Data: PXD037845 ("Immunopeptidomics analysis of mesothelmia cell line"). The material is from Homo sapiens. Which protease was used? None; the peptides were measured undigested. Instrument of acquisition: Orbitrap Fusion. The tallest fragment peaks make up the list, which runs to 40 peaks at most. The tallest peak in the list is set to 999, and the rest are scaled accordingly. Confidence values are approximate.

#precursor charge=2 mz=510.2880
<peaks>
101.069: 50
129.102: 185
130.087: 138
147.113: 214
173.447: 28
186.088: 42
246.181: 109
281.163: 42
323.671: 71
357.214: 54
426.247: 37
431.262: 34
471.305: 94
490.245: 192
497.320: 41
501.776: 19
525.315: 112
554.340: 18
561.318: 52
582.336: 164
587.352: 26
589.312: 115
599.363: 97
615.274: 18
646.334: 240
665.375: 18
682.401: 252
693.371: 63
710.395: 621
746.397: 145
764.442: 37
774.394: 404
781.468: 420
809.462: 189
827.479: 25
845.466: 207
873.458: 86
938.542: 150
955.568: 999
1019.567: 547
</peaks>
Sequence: RVSM(ox)VGQVK
ID confidence: 99%
Mods: oxidation on M4
Chemical formula: C42H78N14O13S
Calculated monoisotopic mass: 1018.5594 Da
Precursor mass error: +2.1 ppm
Matched intensity: 62%
Bonds covered: 5 of 8
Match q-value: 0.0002
Neutral mass: 1018.561 Da
Fragment ions: {"129.102": "y1-H2O", "130.087": "y1-NH3", "147.113": "y1", "246.181": "y2", "323.671": "b6^2", "357.214": "y3-NH3", "426.247": "b4-CH4SO", "431.262": "y4", "490.245": "b4", "501.776": "prec-NH3^2", "525.315": "b5-CH4SO", "561.318": "a5", "582.336": "b6-CH4SO", "589.312": "b5", "646.334": "b6", "710.395": "b7-CH4SO", "746.397": "a7", "774.394": "b7", "809.462": "b8-CH4SO", "845.466": "a8", "873.458": "b8", "1019.567": "prec"}